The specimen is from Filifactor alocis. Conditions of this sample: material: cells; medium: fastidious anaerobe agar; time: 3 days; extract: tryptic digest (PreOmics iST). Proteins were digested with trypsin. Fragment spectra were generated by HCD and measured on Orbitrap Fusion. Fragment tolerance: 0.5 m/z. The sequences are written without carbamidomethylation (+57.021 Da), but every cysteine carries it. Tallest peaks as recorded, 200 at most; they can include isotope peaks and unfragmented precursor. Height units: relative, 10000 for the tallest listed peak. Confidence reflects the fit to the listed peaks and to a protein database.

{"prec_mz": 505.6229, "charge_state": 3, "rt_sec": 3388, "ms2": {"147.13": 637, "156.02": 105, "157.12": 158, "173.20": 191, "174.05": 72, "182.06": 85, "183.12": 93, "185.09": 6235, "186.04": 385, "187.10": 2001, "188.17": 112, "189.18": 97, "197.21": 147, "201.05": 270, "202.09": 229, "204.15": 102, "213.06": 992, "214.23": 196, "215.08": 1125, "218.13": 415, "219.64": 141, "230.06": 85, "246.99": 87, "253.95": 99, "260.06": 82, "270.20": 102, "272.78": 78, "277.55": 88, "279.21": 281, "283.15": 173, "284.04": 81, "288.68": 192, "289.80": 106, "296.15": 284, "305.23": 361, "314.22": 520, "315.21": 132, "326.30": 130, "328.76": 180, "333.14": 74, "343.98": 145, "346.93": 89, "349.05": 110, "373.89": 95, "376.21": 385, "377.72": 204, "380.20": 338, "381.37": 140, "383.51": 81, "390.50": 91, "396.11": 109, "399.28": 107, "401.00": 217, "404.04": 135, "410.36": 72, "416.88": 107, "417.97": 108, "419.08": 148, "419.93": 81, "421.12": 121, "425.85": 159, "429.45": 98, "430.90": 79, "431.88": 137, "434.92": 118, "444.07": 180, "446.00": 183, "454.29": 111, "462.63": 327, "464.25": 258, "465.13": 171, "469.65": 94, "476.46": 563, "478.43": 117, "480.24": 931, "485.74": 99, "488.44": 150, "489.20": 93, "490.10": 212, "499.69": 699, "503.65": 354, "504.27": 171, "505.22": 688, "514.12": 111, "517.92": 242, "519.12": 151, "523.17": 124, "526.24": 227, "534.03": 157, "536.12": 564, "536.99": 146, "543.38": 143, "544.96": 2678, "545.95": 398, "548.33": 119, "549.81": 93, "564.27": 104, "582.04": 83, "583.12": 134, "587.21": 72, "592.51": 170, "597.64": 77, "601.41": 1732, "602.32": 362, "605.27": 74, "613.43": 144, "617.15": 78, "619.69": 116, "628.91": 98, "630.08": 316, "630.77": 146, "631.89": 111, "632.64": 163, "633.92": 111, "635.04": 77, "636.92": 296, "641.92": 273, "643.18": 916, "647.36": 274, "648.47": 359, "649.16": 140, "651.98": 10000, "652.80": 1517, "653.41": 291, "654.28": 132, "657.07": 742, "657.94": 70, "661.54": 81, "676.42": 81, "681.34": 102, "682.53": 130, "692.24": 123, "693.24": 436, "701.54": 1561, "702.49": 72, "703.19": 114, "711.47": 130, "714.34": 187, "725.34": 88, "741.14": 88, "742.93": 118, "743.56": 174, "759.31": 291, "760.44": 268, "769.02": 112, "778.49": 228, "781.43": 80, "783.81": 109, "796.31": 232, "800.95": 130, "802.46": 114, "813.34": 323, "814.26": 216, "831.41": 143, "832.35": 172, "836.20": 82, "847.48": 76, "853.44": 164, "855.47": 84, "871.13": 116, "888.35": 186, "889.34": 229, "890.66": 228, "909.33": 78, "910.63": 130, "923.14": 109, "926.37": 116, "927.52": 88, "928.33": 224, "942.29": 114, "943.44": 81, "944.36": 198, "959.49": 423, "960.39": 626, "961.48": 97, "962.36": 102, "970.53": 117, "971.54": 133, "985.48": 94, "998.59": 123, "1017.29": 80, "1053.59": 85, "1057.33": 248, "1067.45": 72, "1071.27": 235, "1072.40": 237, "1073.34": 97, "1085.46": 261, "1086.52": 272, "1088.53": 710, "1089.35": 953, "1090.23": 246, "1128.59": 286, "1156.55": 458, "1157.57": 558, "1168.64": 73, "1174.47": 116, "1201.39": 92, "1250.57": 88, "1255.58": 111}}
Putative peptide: LVTLEAELRNASAK [0.99]
Elemental formula: C65H115N19O22
Mass error: +0.3 ppm
Share of listed intensity explained: 45%
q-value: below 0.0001
Protein match: Copper amine oxidase domain protein (HMPREF0389_01546, D6GTV7)
Species: Filifactor alocis
Neutral mass: 1513.847 Da
Residues the ladder does not order: A6-E7, L8-N10
Fragment assignments:
147.13 → y1
218.13 → y2
305.23 → y3
376.21 → y4
380.20 → y7 2+
959.49 → y9
480.24 → y9 2+
1088.53 → y10
544.96 → y10 2+
601.41 → y11 2+
651.98 → y12 2+
701.54 → y13 2+
213.06 → b2
314.22 → b3
201.05 → y2-NH3
296.15 → b3-H2O
185.09 → a2
643.18 → y12-H2O 2+ or y12-NH3 2+